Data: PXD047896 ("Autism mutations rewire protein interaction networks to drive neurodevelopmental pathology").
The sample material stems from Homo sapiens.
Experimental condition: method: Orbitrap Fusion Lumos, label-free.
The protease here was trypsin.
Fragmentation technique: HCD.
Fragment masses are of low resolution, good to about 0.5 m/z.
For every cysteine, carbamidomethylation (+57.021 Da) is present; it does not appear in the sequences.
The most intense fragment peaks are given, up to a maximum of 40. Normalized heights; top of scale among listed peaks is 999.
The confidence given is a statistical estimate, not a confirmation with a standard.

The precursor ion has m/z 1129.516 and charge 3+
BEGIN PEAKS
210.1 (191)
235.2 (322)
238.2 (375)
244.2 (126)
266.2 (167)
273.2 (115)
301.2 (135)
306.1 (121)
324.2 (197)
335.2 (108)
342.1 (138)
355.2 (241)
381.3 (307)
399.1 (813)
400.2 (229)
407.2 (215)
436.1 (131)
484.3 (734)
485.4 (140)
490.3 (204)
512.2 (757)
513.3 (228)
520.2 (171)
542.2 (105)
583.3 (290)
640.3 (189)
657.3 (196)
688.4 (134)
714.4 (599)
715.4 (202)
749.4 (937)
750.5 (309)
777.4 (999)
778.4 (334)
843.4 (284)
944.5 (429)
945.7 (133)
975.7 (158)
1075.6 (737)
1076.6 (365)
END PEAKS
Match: (-17.03)-QETGIAGHPTYQFSANTGPAHYMTEGHLTMR
Chance of being right: 99%
Competing matches: none found
Calculated mass: 3385.5244 Da; Bond coverage: 14 of 30; Organism: Homo sapiens; Observed mass: 3385.526 Da; Residues whose order the peaks leave open: Q1-T3, P9-A20, H21-M23, M30-R31
Peak annotations: y2 = 306.1, b3-H2O = 324.2, b3 = 342.1, b4 = 399.1, b4+i = 400.2, y3 = 407.2, b5 = 512.2, b5+i = 513.3, y4 = 520.2, b6 = 583.3, b7 = 640.3, y5 = 657.3, y11^2 = 688.4, y6 = 714.4, y6+i = 715.4, b8 = 777.4, b8+i = 778.4, y7 = 843.4, y8 = 944.5